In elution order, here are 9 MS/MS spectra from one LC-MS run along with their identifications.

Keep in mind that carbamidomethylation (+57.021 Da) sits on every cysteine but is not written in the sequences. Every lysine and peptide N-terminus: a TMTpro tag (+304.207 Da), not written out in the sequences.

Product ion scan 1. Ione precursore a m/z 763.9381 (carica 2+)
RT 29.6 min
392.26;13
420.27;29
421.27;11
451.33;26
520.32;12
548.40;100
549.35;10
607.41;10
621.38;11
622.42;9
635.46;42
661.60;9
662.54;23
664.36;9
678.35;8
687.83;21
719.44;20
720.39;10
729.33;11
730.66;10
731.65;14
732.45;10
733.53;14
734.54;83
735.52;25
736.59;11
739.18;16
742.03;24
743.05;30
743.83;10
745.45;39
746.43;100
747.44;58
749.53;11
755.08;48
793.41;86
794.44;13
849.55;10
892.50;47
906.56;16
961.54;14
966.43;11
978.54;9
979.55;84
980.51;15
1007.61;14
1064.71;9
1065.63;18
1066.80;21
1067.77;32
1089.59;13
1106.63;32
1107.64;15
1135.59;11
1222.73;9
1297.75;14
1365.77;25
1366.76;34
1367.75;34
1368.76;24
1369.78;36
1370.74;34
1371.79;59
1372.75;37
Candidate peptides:
#1 SQTGDVSPK, almost certain, 99%
Modified residues: only the fixed ones; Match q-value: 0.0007
Peak identities: 548.40 (y2); 793.41 (b5); 979.55 (b7); 734.54 (y4); 755.08 (parent-H2O++); 892.50 (b6); 635.46 (y3); 451.33 (y1); 735.52 (y4 13C); 906.56 (y6); 980.51 (b7 13C); 1007.61 (y7); 961.54 (b7-H2O); 392.26 (b1); 794.44 (b5 13C); 520.32 (b2); 621.38 (b3); 1135.59 (y8); 849.55 (y5); 549.35 (y2 13C); 678.35 (b4)

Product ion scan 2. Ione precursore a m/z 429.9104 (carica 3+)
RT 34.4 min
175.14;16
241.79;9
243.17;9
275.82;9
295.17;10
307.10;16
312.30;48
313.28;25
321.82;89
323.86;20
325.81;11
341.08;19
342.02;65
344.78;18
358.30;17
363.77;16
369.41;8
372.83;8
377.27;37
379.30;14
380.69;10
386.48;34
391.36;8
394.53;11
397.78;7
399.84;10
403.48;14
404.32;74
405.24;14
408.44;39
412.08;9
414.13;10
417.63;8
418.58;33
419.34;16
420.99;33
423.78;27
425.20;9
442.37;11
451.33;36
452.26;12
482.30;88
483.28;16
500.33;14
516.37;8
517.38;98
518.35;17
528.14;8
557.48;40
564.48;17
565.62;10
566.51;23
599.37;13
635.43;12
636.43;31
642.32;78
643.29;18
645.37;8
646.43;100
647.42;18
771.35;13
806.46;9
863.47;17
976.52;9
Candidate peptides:
#1 VLECGIHR, almost certain, 99%
Modified residues: only the fixed ones; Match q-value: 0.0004
Peak identities: 646.43 (b3); 517.38 (b2); 321.82 (y5++); 482.30 (y4); 642.32 (y5); 404.32 (b1); 312.30 (y2); 557.48 (b7++); 386.48 (y6++); 647.42 (b3 13C); 643.29 (y5 13C); 518.35 (b2 13C); 863.47 (b5); 483.28 (y4 13C); 175.14 (y1); 405.24 (b1 13C); 771.35 (y6); 295.17 (y2-NH3); 976.52 (b6); 241.79 (y4++); 806.46 (b4); 425.20 (y3)

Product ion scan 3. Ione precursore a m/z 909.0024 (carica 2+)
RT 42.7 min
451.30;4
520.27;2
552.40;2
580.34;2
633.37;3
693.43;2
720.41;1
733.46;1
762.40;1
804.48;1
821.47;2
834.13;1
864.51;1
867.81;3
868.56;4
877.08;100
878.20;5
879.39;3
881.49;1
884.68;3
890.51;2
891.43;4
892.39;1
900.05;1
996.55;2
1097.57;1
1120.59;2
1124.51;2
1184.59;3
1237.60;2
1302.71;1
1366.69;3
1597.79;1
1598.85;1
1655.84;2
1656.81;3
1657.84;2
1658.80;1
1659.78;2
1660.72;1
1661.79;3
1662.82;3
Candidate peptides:
#1 SQISM[+15.9949]EQLEK, highly likely, 90%
Modified residues: oxidation on M5; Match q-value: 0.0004
Peak identities: 451.30 (y1); 1366.69 (b9); 633.37 (b3); 1184.59 (y7); 580.34 (y2); 693.43 (y3); 821.47 (y4); 1124.51 (b7); 520.27 (b2); 1237.60 (b8); 720.41 (b4)

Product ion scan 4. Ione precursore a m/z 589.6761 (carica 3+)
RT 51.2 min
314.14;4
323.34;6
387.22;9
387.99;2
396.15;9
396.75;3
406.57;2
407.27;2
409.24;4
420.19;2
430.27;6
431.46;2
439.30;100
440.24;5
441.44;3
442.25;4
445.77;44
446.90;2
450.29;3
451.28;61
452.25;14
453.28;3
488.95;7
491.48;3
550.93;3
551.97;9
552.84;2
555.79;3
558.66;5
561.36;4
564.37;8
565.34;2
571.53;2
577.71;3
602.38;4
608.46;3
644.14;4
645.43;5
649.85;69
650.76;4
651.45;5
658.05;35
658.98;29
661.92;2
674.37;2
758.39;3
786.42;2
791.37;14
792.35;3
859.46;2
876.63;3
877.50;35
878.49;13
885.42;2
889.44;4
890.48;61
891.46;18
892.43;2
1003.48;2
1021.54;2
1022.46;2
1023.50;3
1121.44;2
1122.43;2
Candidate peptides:
#1 DQGSVVPESLK, almost certain, 99%
Modified residues: only the fixed ones; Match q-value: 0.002
Peak identities: 439.30 (y5++); 649.85 (b10-H2O++); 890.48 (b6); 451.28 (y1); 445.77 (b6++); 877.50 (y5); 891.46 (b6 13C); 791.37 (b5); 452.25 (y1 13C); 878.49 (y5 13C); 387.22 (b5-H2O++); 396.15 (b5++); 564.37 (y2); 488.95 (y6++); 651.45 (y3); 792.35 (b5 13C); 565.34 (y2 13C); 420.19 (b1)

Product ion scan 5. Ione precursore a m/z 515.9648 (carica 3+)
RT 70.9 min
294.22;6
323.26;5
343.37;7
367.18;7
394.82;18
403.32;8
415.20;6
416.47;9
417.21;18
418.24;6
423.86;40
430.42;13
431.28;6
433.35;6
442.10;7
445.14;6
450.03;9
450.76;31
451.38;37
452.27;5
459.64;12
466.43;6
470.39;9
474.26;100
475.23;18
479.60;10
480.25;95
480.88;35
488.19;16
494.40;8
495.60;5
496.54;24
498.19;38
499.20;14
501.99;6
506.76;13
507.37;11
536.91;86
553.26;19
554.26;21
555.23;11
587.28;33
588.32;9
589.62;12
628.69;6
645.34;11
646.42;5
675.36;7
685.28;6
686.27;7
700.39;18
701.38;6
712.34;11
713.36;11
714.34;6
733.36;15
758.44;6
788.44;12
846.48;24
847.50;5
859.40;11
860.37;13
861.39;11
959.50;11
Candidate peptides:
#1 ELEGILLPSDR, highly likely, 90%
Modified residues: only the fixed ones; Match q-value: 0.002
Peak identities: 474.26 (y4); 480.25 (b6++); 536.91 (b7++); 423.86 (b5++); 587.28 (y5); 846.48 (b5); 700.39 (y6); 475.23 (y4 13C); 733.36 (b4); 959.50 (b6); 588.32 (y5 13C); 294.22 (y5++); 701.38 (y6 13C); 847.50 (b5 13C)

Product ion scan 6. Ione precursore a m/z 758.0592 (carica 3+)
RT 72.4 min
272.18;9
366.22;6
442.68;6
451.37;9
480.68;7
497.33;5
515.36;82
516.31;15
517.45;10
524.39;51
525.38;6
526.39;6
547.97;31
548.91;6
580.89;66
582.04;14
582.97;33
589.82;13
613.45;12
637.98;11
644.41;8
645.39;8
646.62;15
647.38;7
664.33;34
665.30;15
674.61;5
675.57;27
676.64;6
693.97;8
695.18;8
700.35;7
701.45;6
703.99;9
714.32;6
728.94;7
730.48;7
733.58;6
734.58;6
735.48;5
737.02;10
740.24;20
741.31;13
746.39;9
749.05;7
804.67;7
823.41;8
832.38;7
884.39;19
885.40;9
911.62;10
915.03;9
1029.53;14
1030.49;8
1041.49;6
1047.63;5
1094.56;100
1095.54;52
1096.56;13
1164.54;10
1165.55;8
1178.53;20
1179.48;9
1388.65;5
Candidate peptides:
#1 EVMPAQSMPLPTELGDPR, highly likely, 90%
Modified residues: only the fixed ones; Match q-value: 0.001
Peak identities: 1094.56 (y10); 515.36 (b2-H2O); 1095.54 (y10 13C); 524.39 (b7++); 664.33 (b3); 547.97 (y10++); 1178.53 (b8); 884.39 (y8); 516.31 (b2-H2O 13C); 665.30 (b3 13C); 1029.53 (b7-H2O); 589.82 (b8++); 613.45 (y11++); 1179.48 (b8 13C); 885.40 (y8 13C); 915.03 (b14++); 272.18 (y2); 695.18 (b10++); 832.38 (b5); 734.58 (b11-H2O++); 442.68 (y8++); 1047.63 (b7); 1388.65 (b10)

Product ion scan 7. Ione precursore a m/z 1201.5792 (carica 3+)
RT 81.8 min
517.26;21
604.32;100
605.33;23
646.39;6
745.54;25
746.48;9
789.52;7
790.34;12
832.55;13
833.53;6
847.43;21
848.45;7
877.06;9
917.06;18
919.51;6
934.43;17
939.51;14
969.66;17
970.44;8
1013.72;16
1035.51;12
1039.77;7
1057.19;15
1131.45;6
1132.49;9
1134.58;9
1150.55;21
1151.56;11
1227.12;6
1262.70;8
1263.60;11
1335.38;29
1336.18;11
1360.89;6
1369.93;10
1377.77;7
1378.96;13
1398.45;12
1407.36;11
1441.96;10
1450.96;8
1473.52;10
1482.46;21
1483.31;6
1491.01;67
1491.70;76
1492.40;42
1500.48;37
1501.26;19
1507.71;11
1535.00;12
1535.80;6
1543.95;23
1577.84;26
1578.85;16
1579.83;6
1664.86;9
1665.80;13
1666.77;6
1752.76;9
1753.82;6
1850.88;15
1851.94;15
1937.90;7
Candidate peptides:
#1 LLDVSSSQQDLSSWSSADELDTSGSVSPTSGR, almost certain, 99%
Modified residues: only the fixed ones; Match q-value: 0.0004
Peak identities: 604.32 (y6); 1491.70 (b26-H2O++); 1500.48 (b26++); 1335.38 (b22++); 1577.84 (b12); 745.54 (b4); 1543.95 (b27++); 605.33 (y6 13C); 1150.55 (y12); 517.26 (y5); 847.43 (y9); 969.66 (b15++ or y19++); 934.43 (y10); 1013.72 (y20++); 1578.85 (b12 13C); 1851.94 (b14 13C); 1057.19 (y21++); 1850.88 (b14); 1378.96 (b23++); 832.55 (b5); 1665.80 (y17); 1035.51 (y11); 1398.45 (b24-H2O++); 1535.00 (b27-H2O++); 790.34 (y8 or y16++); 1263.60 (y13); 1407.36 (b24++); 1507.71 (y15); 1151.56 (y12 13C); 1369.93 (b23-H2O++); 1441.96 (b25-H2O++); 746.48 (b4 13C); 1664.86 (b13); 1134.58 (b8); 1752.76 (y18); 877.06 (y18++); 1132.49 (y12-H2O); 1450.96 (b25++); 1262.70 (b9); 789.52 (b12++); 1039.77 (b17-H2O++); 1377.77 (b10); 1937.90 (b15); 848.45 (y9 13C); 1666.77 (y17 13C); 1753.82 (y18 13C); 646.39 (b3); 1227.12 (b20++); 919.51 (b6)

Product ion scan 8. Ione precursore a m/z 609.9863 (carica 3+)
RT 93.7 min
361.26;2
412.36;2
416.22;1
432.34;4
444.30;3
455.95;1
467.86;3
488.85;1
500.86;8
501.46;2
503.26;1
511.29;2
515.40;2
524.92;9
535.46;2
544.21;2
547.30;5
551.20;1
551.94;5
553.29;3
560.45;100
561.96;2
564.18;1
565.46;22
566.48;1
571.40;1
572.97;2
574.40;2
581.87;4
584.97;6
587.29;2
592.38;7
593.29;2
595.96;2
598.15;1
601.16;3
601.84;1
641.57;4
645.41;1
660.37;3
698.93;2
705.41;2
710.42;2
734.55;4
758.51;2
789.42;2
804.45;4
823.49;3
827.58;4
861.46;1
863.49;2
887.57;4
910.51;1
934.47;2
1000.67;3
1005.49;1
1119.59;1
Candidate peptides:
#1 IEYLSEELDAWR, highly likely, 90%
Modified residues: only the fixed ones; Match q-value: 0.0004
Peak identities: 584.97 (b7++); 734.55 (b10++); 432.34 (y3); 827.58 (b11++); 660.37 (y5); 823.49 (b4); 511.29 (b6-H2O++); 789.42 (y6); 710.42 (b3); 1005.49 (y8)

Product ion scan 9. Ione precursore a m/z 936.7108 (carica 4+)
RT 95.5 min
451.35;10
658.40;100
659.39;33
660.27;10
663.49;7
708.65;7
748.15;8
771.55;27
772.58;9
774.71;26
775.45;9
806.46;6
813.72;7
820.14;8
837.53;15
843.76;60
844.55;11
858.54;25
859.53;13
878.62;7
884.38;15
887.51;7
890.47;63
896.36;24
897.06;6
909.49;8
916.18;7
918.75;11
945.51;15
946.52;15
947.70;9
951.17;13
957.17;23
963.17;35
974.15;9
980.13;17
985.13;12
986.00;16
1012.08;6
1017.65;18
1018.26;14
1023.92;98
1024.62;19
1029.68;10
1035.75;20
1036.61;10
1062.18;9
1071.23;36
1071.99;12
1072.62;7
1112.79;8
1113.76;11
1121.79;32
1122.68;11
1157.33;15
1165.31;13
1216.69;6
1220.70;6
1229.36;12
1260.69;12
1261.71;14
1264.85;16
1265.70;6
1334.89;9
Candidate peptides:
#1 SDDELLDDFFHDQSTATSQAGTLSSIPTALTR, highly likely, 90%
Modified residues: only the fixed ones; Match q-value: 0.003
Peak identities: 658.40 (y6); 1071.23 (b16++); 659.39 (y6 13C); 1121.79 (b17++); 771.55 (y7); 858.54 (y8); 1035.75 (b15++ or y29-H2O+++); 1264.85 (b20++); 945.51 (y9); 859.53 (y8 13C); 1165.31 (b18++); 985.13 (b14++); 1229.36 (b19++); 1062.18 (b16-H2O++); 772.58 (y7 13C); 820.14 (b11++); 708.65 (y14++); 1216.69 (y12)

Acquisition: The sample was prepared from Homo sapiens. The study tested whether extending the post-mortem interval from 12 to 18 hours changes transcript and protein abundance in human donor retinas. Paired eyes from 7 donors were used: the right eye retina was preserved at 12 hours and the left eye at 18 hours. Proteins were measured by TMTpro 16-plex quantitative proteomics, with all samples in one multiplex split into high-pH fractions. Recorded for this sample: material: retina (macular punch inferior to fovea); mixed in multiplex: post-mortem interval 12 h and 18 h, 7 donors; fraction: high pH fraction 22% acetonitrile. Cleaved with trypsin. Spectra were acquired by CID fragmentation; the instrument was Orbitrap Eclipse. Low-resolution MS/MS; allow 0.5 m/z on fragment masses.